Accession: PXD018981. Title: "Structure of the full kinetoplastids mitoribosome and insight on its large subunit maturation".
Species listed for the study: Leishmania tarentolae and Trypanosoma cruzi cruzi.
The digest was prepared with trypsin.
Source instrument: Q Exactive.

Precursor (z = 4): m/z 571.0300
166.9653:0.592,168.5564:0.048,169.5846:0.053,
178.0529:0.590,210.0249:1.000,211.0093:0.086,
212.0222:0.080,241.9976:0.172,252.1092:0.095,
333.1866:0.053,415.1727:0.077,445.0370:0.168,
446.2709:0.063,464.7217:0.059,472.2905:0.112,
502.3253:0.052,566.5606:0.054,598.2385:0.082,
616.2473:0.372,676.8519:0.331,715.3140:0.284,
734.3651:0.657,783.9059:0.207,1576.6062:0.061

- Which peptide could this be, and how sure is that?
  HNYSNVVDYMDREVLLTGR
Certainty: confident

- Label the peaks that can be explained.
  252.11 = b2, 333.19 = y3, 415.17 = b3, 446.27 = y4, 472.29 = y8 2+, 598.24 = b5-H2O, 616.25 = b5, 676.85 = y11 2+, 715.31 = b6, 734.37 = y12 2+, 783.91 = y13 2+

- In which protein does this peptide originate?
  Large ribosomal subunit protein uL29m (ECC02_006586, A0A7J6Y124, Trypanosoma cruzi), residues 502 to 520 (not unique: other genes encoding it, 1).